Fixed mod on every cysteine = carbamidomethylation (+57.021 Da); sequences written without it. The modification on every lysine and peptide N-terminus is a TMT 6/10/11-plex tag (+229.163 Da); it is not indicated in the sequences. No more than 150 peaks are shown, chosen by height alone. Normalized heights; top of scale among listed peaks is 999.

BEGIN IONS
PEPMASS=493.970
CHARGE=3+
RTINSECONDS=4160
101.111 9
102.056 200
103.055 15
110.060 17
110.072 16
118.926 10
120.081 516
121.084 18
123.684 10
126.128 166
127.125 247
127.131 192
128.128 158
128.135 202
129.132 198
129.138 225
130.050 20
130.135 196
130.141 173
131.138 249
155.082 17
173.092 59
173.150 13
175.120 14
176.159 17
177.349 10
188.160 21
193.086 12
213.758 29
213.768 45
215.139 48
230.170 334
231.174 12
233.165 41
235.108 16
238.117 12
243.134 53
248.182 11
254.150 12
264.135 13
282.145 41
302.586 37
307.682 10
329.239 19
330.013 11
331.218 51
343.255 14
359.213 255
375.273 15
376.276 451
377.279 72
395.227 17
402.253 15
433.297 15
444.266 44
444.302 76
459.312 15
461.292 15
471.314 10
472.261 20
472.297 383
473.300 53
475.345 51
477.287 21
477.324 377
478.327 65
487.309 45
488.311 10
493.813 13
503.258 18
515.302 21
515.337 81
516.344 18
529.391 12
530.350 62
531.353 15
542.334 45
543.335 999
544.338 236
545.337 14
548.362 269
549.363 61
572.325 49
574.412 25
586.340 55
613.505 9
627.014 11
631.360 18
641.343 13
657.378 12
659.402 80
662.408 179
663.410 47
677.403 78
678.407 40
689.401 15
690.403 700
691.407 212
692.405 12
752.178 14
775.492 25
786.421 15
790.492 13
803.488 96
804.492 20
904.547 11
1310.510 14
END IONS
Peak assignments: y1 = 376.276; y2 = 477.324; y3 = 548.362; y4 = 677.403; y5 = 790.492; b1 = 359.213; b2 = 472.297; b3 = 543.335; b4 = 690.403; b5 = 803.488; y2-H2O = 459.312; y3-H2O = 530.350; a1 = 331.218; a2 = 444.302; a3 = 515.337; a4 = 662.408; a5 = 775.492; AT-H2O internal = 155.082; AT internal = 173.092; LE-CO internal = 215.139; LE internal = 243.134; imm(E) = 102.056; imm(F) = 120.081; cleaved tag = 230.170; reporter = 126.128; reporter = 127.125; reporter = 127.131; reporter = 128.128; reporter = 128.135; reporter = 129.132; reporter = 129.138; reporter = 130.135; reporter = 130.141; reporter = 131.138; imm(F) iso1 = 121.084; cleaved tag iso1 = 231.174; y1 iso1 = 377.279; b2 iso1 = 473.300; y2 iso1 = 478.327; a3 iso1 = 516.344; y3-H2O iso1 = 531.353; b3 iso1 = 544.338; b3 iso2 = 545.337; y3 iso1 = 549.363; a4 iso1 = 663.410; y4 iso1 = 678.407; b4 iso1 = 691.407; b4 iso2 = 692.405; b5 iso1 = 804.492
Best hit: ELAFLEATK [99%]
Modifications: only the fixed ones | Cleavages seen: 8 of 8 | Precursor neutral mass: 1478.888 Da | Order taken from the database: none

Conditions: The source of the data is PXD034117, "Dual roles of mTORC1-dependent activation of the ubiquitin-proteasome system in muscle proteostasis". Biological source: Mus musculus. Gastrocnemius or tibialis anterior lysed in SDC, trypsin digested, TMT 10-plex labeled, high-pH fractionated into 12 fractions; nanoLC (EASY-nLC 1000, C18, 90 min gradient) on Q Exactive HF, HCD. Recorded for this sample: material: skeletal muscle. Enzymatic digestion was performed using trypsin. Acquired on Q Exactive HF.